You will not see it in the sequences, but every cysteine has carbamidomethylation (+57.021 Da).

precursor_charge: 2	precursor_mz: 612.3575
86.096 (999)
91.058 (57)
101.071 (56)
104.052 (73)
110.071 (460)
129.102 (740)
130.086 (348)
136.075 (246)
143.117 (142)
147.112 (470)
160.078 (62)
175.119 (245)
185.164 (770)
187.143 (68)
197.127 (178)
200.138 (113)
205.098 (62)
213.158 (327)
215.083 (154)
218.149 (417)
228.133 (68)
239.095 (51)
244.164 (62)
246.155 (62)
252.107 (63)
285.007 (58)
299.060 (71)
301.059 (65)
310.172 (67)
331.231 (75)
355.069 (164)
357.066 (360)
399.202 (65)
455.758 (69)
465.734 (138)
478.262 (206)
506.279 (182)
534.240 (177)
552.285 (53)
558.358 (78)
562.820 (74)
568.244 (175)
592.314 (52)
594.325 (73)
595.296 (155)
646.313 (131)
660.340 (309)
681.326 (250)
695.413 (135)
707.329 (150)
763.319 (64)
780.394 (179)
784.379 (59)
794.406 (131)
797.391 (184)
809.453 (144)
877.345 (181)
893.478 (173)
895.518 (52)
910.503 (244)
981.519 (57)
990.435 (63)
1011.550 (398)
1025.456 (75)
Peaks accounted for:
y1: 147.112
y2: 218.149
y3: 331.231
y5: 558.358
y6: 695.413
y7: 809.453
y8: 910.503
y8^2+: 455.758
y9: 1011.550
y9^2+: 506.279
y10^2+: 562.820
b2: 213.158
b7: 780.394
b8: 893.478
y1-18: 129.102
y1-17: 130.086
y2-18: 200.138
a2: 185.164
internal NI: 228.133
internal NH: 252.107
Imm-L/I: 86.096
Imm-H: 110.071
Peptide call: VLTTNHNIIAK, probability 99%
Modified residues: none
Elemental formula: C54H94N16O16
Calculated monoisotopic mass: 1222.7034 Da
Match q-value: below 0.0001
Observed mass: 1222.700 Da
Stretches of unproven order: none

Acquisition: The sample was obtained from Mytilus edulis. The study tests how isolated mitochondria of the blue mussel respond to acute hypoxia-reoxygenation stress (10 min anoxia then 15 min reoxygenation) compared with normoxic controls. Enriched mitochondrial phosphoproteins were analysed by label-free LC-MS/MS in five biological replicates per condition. Sample conditions: material: digestive gland mitochondria; extract: phosphoprotein enrichment; treatment: hypoxia-reoxygenation (10 min anoxia, 15 min reoxygenation). Proteins were cut into peptides with trypsin. What were the spectra measured on? Q Exactive.